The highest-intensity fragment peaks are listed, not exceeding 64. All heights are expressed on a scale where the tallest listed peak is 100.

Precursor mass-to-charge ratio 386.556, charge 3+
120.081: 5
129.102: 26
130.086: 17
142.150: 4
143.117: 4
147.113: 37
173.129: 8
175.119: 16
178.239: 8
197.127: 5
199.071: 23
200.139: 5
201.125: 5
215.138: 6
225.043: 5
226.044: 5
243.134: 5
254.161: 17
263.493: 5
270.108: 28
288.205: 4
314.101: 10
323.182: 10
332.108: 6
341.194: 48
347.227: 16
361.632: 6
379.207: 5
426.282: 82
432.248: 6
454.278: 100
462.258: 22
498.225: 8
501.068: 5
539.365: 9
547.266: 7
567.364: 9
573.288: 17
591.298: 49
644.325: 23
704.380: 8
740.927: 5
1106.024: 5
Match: RPSLLEDSIK, probability 0.99
Explained intensity: 73%
Backbone bonds with an ion: 7 of 9
Measured neutral mass: 1156.646 Da
Order not shown by the fragments: R1-P2, S8-I9
What each peak is: [(454.278, "b4"), (426.282, "a4"), (591.298, "y5"), (341.194, "b3"), (147.113, "y1"), (129.102, "y1-H2O"), (462.258, "y4"), (130.086, "y1-NH3"), (254.161, "b2"), (573.288, "y5-H2O"), (347.227, "y3"), (323.182, "b3-H2O"), (314.101, "EDS-H2O internal"), (539.365, "a5"), (567.364, "b5"), (704.380, "y6"), (173.129, "SL-CO internal"), (332.108, "EDS internal"), (215.138, "LE-CO internal"), (201.125, "SL internal"), (243.134, "LE internal")]

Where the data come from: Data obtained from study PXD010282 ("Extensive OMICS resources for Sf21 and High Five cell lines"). Organisms in this study: Spodoptera frugiperda and Trichoplusia ni. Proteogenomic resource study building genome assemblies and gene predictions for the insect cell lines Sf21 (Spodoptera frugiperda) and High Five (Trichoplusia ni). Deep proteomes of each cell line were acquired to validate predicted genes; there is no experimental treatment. Experimental condition: strain: High Five; material: cells; extract: tryptic peptides, high pH reversed-phase prefractionated; method: MaxQuant Andromeda peak list, HCD FTMS. Peptides were generated by digestion with trypsin. Fragments with a clear isotope pattern were recalculated as singly charged ions.